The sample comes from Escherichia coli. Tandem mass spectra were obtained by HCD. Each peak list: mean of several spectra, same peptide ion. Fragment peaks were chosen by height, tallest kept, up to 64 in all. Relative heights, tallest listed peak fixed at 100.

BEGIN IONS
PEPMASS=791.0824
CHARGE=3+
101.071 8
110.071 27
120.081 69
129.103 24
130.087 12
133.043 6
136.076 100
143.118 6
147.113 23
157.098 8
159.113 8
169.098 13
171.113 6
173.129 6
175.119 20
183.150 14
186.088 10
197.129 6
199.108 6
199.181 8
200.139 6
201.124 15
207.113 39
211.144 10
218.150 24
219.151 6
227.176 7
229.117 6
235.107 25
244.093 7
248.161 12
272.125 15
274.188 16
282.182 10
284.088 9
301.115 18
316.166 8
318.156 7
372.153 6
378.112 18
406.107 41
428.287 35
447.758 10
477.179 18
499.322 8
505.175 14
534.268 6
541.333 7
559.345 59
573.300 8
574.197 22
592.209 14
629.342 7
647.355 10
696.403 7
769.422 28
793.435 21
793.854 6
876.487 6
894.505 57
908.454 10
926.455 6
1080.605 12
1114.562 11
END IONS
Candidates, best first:
1) SLADVNVKCDFVSVPTHPTITK: 90%
Elemental formula: C105H171N27O33S | Explained intensity: 34% | Order taken from the database: S1-L2, A3-V12, S13-V14, P15-T16, P18-I20
Ions assigned: 110.071 (immonium H); 120.081 (immonium F); 129.103 (y1-H2O); 130.087 (y1-NH3); 147.113 (y1); 173.129 (a2); 201.124 (b2); 248.161 (y2); 447.758 (y8(2+)); 534.268 (internal PTHPT); 541.333 (y5-H2O); 559.345 (y5); 647.355 (internal PTHPTI); 696.403 (y6); 876.487 (y8-H2O); 894.505 (y8); 1080.605 (y10)